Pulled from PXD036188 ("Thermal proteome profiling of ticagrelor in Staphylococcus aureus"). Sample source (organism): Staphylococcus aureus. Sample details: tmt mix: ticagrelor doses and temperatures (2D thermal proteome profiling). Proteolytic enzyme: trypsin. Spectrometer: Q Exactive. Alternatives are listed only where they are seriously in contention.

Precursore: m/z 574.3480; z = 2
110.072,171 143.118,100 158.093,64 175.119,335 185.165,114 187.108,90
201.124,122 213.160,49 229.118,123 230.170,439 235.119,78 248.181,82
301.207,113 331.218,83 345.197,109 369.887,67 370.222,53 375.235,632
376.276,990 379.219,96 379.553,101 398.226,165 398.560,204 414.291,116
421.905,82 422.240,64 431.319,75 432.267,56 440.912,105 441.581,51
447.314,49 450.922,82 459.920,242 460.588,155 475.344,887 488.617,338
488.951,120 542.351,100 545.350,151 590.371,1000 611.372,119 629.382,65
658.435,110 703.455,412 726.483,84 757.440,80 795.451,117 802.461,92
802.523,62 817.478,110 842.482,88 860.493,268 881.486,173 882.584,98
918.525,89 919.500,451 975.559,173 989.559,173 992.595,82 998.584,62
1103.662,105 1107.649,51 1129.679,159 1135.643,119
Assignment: [TMT6plex]-TTLLDSIR (very strong)
Theoretical neutral mass: 1146.6811 Da
Explained intensity: 21%
Backbone bonds with an ion: 7 of 7
Source protein: Translation initiation factor IF-2 (infB, P65133)
Location: 223-230
Neutral mass: 1146.681 Da
Explained peaks:
110.072,171 [n/a] 143.118,100 [n/a] 158.093,64 [y1-NH3] 175.119,335 [y1] 185.165,114 [n/a] 187.108,90 [n/a]
201.124,122 [n/a] 213.160,49 [n/a] 229.118,123 [n/a] 230.170,439 [cleaved tag] 235.119,78 [n/a] 248.181,82 [n/a]
301.207,113 [n/a] 331.218,83 [b1] 345.197,109 [n/a] 369.887,67 [n/a] 370.222,53 [n/a] 375.235,632 [y3]
376.276,990 [n/a] 379.219,96 [n/a] 379.553,101 [n/a] 398.226,165 [n/a] 398.560,204 [n/a] 414.291,116 [n/a]
421.905,82 [n/a] 422.240,64 [n/a] 431.319,75 [n/a] 432.267,56 [b2] 440.912,105 [n/a] 441.581,51 [n/a]
447.314,49 [n/a] 450.922,82 [n/a] 459.920,242 [n/a] 460.588,155 [n/a] 475.344,887 [n/a] 488.617,338 [n/a]
488.951,120 [n/a] 542.351,100 [n/a] 545.350,151 [b3] 590.371,1000 [n/a] 611.372,119 [n/a] 629.382,65 [n/a]
658.435,110 [b4] 703.455,412 [n/a] 726.483,84 [n/a] 757.440,80 [n/a] 795.451,117 [n/a] 802.461,92 [n/a]
802.523,62 [n/a] 817.478,110 [y7] 842.482,88 [b6-H2O] 860.493,268 [b6] 881.486,173 [n/a] 882.584,98 [n/a]
918.525,89 [n/a] 919.500,451 [n/a] 975.559,173 [n/a] 989.559,173 [n/a] 992.595,82 [n/a] 998.584,62 [n/a]
1103.662,105 [n/a] 1107.649,51 [n/a] 1129.679,159 [n/a] 1135.643,119 [n/a]